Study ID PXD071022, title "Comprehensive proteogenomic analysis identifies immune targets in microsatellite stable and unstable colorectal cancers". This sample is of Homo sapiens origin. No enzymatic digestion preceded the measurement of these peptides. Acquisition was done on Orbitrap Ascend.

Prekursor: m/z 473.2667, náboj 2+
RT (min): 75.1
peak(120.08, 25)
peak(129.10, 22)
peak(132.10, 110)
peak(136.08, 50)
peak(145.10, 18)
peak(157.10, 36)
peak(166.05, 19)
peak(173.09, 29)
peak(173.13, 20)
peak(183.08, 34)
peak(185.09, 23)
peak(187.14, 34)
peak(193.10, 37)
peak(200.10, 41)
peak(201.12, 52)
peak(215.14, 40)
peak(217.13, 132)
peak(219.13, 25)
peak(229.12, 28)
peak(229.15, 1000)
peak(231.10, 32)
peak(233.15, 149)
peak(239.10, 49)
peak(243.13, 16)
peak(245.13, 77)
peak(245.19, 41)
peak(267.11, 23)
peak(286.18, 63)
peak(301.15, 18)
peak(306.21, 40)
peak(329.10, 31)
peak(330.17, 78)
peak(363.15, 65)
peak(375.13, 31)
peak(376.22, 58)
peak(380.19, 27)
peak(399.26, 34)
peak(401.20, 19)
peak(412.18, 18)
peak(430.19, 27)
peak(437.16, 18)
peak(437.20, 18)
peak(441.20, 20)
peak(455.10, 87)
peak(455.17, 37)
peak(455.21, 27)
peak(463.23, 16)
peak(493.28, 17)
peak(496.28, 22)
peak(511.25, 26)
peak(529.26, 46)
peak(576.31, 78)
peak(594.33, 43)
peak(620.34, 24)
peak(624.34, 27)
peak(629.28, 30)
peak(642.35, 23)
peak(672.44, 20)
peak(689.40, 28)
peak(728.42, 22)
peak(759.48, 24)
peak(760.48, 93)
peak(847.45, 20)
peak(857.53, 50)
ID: AQTEVIATL, high
PTMs: none | Elemental formula: C41H72N10O15 | Bond coverage: 7 of 8 | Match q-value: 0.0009 | Measured neutral mass: 944.519 Da | Order not shown by the fragments: A1-Q2
Annotated peaks: 132.10 [y1]; 183.08 [b2-NH3]; 200.10 [b2]; 215.14 [y2-H2O]; 233.15 [y2]; 286.18 [y3-H2O]; 301.15 [b3]; 399.26 [y4-H2O]; 412.18 [b4-H2O]; 430.19 [b4]; 511.25 [b5-H2O]; 529.26 [b5]; 624.34 [b6-H2O]; 642.35 [b6]; 728.42 [y7-H2O]